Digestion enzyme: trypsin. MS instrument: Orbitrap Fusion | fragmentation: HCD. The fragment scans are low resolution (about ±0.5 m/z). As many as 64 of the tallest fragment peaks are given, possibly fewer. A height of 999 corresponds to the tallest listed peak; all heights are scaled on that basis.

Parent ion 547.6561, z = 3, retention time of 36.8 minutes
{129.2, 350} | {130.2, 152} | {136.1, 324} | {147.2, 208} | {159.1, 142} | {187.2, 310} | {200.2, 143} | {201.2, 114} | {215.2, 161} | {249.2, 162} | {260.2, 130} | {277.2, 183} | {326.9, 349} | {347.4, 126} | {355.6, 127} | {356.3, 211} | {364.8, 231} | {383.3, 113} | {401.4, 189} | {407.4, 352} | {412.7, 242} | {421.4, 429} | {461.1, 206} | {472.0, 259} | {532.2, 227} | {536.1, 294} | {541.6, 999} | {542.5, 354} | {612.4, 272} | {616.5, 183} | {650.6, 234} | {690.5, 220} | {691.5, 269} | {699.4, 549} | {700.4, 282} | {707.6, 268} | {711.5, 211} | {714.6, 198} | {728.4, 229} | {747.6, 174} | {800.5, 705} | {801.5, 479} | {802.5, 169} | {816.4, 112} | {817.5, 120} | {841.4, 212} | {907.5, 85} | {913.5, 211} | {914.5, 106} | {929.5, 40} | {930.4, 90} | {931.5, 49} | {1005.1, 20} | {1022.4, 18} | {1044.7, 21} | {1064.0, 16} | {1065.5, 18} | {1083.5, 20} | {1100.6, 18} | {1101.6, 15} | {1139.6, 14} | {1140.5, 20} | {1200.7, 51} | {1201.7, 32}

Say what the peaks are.
147.2 y1 +K, 260.2 y2 +L, 187.2 y3++ +L, 612.4 y6 +APA, 699.4 y7 +S, 800.5 y8 +T, 913.5 y9 +L, 1044.7 y10 +M, 728.4 b6, 364.8 b6++, 841.4 b7 +L, 421.4 b7++, 472.0 b8++ +T, 1100.6 b10 +SA, 691.5 b13++ +PAL, 129.2 y1-H2O, 412.7 b7-NH3++ or b7-H2O++, 541.6 prec-H2O+++, 700.4 y7 iso1, 914.5 y9 iso1, 1101.6 b10 iso1

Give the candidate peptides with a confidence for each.
KRPQSMLTSAPALLK - 0.99

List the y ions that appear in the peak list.
y1, y2, y3, y6, y7, y8, y9 and y10.